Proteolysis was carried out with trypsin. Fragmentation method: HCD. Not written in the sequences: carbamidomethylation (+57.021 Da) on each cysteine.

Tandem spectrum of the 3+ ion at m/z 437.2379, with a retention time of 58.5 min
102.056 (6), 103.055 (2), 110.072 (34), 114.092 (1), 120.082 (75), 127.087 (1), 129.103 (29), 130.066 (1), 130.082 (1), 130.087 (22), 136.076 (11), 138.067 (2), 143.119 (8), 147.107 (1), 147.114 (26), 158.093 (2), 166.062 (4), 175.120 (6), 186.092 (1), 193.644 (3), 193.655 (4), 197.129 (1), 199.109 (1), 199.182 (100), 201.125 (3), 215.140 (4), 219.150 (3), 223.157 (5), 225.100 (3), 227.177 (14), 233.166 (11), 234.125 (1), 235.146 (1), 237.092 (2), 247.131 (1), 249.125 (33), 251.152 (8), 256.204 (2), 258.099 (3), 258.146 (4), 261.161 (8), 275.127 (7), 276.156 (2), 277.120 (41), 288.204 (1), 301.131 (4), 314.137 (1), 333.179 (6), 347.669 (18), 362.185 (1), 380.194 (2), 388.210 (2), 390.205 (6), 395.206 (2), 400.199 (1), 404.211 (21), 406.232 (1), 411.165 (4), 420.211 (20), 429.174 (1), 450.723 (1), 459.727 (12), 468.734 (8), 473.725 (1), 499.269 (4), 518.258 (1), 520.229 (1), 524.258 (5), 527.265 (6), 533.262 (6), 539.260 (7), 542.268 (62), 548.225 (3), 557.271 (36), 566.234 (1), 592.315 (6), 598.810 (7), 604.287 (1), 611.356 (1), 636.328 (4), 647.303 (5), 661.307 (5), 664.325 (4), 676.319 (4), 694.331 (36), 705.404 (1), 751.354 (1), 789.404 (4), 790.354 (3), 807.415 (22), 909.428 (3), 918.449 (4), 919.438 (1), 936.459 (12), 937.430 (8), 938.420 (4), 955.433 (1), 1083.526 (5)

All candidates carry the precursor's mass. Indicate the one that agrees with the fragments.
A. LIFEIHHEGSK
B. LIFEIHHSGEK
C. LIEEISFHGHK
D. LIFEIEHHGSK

B fits best. Matched b and y ions: 13 for A, 15 for B, 5 for C and 11 for D.

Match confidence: 99%
Marked peaks: 102.056 [E immonium]; 110.072 [H immonium]; 120.082 [F immonium]; 129.103 [y1-H2O]; 130.087 [y1-NH3]; 147.114 [y1]; 199.182 [a2]; 223.157 [int(IH-CO)]; 225.100 [int(HS)]; 227.177 [b2]; 233.166 [int(IF-CO)]; 247.131 [int(HH-CO)]; 249.125 [int(FE-CO)]; 251.152 [int(IH)]; 258.146 [y2-H2O]; 261.161 [int(IF)]; 275.127 [int(HH)]; 276.156 [y2]; 277.120 [int(FE)]; 333.179 [y3]; 347.669 [y6(2+)]; 362.185 [int(EIH-H2O)]; 380.194 [int(EIH)]; 388.210 [int(IHH)]; 390.205 [int(IFE)]; 395.206 [y7-H2O(2+)]; 404.211 [y7(2+)]; 411.165 [int(HSGE)]; 420.211 [y4]; 459.727 [y8-H2O(2+)]; 468.734 [y8(2+)]; 527.265 [int(FEIH)]; 533.262 [y9-H2O(2+)]; 539.260 [y5-H2O]; 542.268 [y9(2+)]; 557.271 [y5]; 598.810 [y10(2+)]; 676.319 [y6-H2O]; 694.331 [y6]; 789.404 [y7-H2O]; 807.415 [y7]; 918.449 [y8-H2O]; 919.438 [y8-NH3]; 936.459 [y8]; 1083.526 [y9]